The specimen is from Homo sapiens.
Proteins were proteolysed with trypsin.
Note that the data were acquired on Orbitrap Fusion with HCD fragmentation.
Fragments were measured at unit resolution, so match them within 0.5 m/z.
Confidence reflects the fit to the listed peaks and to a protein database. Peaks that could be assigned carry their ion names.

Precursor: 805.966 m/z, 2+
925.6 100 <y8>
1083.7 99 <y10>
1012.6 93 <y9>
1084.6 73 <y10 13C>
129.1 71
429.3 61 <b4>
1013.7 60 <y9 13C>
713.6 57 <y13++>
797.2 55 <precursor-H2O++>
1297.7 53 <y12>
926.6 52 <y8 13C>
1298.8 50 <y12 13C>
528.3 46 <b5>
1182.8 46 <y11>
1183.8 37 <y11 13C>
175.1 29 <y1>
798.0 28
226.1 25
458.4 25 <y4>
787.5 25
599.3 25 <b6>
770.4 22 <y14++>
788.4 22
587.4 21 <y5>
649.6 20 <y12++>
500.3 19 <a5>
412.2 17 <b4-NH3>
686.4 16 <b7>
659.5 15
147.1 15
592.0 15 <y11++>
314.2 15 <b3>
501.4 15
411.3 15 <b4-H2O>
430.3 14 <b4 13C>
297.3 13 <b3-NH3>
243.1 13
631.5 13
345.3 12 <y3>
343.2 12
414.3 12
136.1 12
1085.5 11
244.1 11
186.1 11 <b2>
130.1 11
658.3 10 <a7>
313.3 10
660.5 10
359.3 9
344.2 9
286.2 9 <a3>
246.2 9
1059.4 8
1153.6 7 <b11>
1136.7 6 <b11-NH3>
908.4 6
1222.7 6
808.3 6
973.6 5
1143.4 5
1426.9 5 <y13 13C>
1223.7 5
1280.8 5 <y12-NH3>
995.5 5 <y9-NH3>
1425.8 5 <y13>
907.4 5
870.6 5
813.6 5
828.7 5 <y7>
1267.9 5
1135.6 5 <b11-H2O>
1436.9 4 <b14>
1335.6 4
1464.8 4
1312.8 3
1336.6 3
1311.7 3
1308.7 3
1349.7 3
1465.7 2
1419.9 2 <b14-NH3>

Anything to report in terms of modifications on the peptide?
Nope.

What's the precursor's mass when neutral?
1609.917 Da = 2 × (m/z − 1.00728).

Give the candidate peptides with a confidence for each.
{"ANKDVASPLKELGLR": "99%"}

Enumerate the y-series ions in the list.
y1, y3, y4, y5, y7, y8, y9, y10, y11, y12, y13 and y14.